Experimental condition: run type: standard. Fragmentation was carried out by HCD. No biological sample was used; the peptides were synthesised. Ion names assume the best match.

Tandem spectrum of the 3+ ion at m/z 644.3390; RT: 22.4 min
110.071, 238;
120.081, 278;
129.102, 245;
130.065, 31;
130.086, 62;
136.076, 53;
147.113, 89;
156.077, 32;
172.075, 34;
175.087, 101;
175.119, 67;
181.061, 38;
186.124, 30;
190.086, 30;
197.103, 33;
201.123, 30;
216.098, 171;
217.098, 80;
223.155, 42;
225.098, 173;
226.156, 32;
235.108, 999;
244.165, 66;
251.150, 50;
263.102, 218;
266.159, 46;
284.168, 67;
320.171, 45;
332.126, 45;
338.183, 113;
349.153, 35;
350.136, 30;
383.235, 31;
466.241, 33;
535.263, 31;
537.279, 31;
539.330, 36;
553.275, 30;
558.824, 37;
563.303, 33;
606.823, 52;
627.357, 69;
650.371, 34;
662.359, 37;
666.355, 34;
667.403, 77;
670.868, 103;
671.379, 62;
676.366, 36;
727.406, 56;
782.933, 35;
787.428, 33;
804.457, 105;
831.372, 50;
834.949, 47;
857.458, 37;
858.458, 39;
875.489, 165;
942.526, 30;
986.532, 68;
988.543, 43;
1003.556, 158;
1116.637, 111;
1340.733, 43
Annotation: 235.108 [a2], 120.081 [F immonium], 129.102 [y1-H2O], 110.071 [H immonium], 263.102 [b2], 225.098 [int(SH)], 216.098 [int(SQ)], 875.489 [y7], 1003.556 [y8], 338.183 [int(ISH)], 1116.637 [y9], 804.457 [y6], 670.868 [y11++], 147.113 [y1], 667.403 [y5], 627.357 [y10++], 986.532 [y8-NH3], 284.168 [y2], 130.086 [y1-NH3], 727.406 [y12++], 251.150 [int(HL)], 834.949 [y14++], 266.159 [y2-H2O], 320.171 [int(ISH-H2O)], 332.126 [b3-H2O], 1340.733 [y11], 223.155 [int(HL-CO)], 858.458 [y7-NH3], 558.824 [y9++], 662.359 [y11-NH3++], 782.933 [y13-NH3++], 650.371 [y5-NH3], 787.428 [y6-NH3], 197.103 [int(SH-CO)], 466.241 [int(QISH)], 383.235 [y3], 201.123 [int(IS)], 350.136 [b3]
Putative peptide: DFSQISHLQAHQRVHK
Certainty: 0.99
PTMs: none; Error: +1.5 ppm; Intensity explained: 79%; Cleavages seen: 13 of 15; Order not shown by the fragments: D1-F2, Q12-R13